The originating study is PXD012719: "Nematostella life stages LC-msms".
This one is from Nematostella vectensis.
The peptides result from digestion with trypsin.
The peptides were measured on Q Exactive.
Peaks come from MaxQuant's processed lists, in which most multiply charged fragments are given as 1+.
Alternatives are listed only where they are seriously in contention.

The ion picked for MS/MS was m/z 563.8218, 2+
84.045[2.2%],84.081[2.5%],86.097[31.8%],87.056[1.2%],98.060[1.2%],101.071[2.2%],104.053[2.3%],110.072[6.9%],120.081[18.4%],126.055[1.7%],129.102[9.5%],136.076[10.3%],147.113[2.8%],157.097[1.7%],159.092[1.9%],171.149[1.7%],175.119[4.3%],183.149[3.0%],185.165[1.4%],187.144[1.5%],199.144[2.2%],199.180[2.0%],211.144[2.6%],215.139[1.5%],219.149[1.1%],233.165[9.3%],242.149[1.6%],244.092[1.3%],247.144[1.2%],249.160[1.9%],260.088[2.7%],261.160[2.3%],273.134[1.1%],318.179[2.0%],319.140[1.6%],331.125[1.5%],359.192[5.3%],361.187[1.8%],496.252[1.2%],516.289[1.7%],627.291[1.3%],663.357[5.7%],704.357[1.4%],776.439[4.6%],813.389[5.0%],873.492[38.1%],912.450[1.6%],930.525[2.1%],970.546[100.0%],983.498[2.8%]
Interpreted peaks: y1 = 175.12; y4 = 516.29; y5 = 663.36; y6 = 776.44; y7 = 873.49; y8 = 970.55; b2 = 157.10; a2 = 129.10; PL-CO internal = 183.15; PL internal = 211.14; LF-CO internal = 233.17; LF internal = 261.16; immonium L/I = 86.10; immonium N = 87.06; immonium F = 120.08
Best hit: GVPPLFNNLR
Assignment confidence: very strong
Chemical formula: C52H83N15O13
Calculated monoisotopic mass: 1125.6295 Da
Error: -0.4 ppm
Bonds covered: 6 of 9
Protein's organism: Nematostella vectensis
Neutral mass: 1125.629 Da